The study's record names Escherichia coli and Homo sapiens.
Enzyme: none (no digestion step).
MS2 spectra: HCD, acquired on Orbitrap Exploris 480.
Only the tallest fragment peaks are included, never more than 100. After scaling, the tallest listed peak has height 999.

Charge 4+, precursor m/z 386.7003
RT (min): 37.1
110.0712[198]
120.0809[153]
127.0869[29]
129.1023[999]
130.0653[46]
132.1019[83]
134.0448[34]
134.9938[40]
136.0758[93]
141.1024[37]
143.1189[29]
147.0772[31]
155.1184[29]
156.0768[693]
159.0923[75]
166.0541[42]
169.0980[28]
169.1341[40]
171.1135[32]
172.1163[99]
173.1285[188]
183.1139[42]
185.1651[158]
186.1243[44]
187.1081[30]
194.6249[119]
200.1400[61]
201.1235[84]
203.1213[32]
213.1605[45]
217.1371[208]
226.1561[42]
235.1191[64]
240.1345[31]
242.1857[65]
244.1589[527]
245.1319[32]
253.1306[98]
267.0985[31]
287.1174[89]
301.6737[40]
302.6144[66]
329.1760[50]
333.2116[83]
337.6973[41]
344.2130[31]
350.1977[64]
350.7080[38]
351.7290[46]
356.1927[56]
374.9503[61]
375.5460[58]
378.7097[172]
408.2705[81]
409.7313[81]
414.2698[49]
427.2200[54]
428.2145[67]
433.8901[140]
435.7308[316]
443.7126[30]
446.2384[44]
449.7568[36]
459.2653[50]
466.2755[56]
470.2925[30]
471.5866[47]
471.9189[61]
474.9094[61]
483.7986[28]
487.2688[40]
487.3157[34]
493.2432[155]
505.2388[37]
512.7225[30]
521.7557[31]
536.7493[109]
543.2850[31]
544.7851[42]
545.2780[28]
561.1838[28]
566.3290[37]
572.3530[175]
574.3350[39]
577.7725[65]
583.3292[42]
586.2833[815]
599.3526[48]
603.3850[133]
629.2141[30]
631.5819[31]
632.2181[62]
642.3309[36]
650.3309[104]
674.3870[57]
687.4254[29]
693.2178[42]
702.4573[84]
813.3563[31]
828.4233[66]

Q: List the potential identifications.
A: MLKWDNGPDGRRV
Est. probability: 99%

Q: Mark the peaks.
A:
* 586.2833 = y10 2+
* 244.1589 = y4 2+
* 435.7308 = y8 2+
* 217.1371 = a2
* 378.7097 = y7 2+
* 493.2432 = y9 2+
* 433.8901 = y11 3+
* 650.3309 = y11 2+
* 159.0923 = imm W
* 577.7725 = y10-NH3 2+
* 350.1977 = y6 2+
* 471.9189 = y12 3+ isotope
* 427.2200 = y8-NH3 2+
* 471.5866 = y12 3+
* 301.6737 = y5 2+
* 245.1319 = b2